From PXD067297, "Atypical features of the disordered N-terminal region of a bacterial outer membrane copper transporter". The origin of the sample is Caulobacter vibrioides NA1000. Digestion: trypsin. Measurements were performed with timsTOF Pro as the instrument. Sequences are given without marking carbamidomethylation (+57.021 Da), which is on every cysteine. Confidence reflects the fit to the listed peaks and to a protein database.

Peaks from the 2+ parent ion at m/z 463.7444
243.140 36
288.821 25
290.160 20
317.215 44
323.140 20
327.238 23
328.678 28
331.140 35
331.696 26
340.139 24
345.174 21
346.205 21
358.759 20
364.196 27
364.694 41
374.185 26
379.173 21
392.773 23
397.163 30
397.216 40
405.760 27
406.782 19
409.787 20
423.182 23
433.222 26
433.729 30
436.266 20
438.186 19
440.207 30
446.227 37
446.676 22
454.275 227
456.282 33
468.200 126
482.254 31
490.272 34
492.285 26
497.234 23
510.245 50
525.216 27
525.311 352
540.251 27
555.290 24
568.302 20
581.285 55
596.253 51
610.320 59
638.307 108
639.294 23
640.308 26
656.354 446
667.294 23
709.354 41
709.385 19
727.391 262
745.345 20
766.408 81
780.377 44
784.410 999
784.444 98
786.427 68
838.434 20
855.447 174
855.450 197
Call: AAGAMAHGLK [high, 99%]
Elemental formula: C39H67N13O11S
Theoretical neutral mass: 925.4804 Da
Mass error: -6.6 ppm
Backbone bonds with an ion: 9 of 9
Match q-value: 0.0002
Protein's organism: Caulobacter vibrioides
Peptide ends: one end was not made by the enzyme
Order not shown by the fragments: none
Interpreted peaks: [(784.410, "y8"), (656.354, "y6"), (525.311, "y5"), (727.391, "y7"), (454.275, "y4"), (855.450, "y9"), (317.215, "y3"), (780.377, "b9"), (331.140, "internal AGAM"), (397.163, "internal MAHG"), (328.678, "y6++"), (364.196, "y7++"), (667.294, "b8"), (436.266, "y4-H2O"), (838.434, "y9-NH3")]